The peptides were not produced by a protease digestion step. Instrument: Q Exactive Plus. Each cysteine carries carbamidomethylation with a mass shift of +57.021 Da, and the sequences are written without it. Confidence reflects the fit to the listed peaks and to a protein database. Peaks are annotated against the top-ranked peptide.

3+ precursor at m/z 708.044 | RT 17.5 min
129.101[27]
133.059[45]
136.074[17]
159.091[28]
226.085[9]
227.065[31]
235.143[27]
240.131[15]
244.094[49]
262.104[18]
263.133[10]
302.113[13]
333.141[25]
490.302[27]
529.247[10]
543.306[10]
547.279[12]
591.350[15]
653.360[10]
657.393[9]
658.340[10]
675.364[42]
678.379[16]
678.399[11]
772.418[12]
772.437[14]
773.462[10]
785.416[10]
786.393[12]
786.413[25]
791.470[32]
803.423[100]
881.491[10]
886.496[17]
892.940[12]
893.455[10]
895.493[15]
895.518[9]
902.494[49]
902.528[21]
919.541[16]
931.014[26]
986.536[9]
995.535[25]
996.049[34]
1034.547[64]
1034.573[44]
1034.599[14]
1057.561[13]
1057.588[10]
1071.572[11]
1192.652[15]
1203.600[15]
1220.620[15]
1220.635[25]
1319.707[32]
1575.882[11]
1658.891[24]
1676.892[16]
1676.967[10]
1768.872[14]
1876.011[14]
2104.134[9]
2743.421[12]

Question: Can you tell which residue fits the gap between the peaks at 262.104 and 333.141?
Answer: Gap of 71.037 observed, consistent with residue mass 71.037 for alanine (A).

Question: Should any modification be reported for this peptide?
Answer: Modifications to report: none.

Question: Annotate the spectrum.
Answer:
133.059  y1
136.074  immonium Y
159.091  immonium W
235.143  a2
244.094  y2-H2O
262.104  y2
302.113  internal-DW
333.141  y3
490.302  b4
547.279  y5
591.350  b5
658.340  y6-NH3
675.364  y6
678.379  b6
773.462  b7-H2O
785.416  y7-H2O
786.393  y7-NH3
791.470  b7
803.423  y7
886.496  b15-H2O++
895.493  b15++
902.494  y8
919.541  b8
931.014  b16++
986.536  b17-H2O++
995.535  b17++
1034.547  b9
1203.600  y10
1220.635  b10
1319.707  b11
1575.882  b13
1658.891  b14-H2O
1676.892  b14

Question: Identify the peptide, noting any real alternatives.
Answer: YVKVTSIQDWVQKTIAEN, 99%

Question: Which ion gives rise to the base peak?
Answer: At m/z 803.423 the ion is y7, which denotes the last 7 residues (QKTIAEN), charge 1+.

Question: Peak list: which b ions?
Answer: b4, b5, b6, b7, b8, b9, b10, b11, b13, b14, b15, b16 and b17.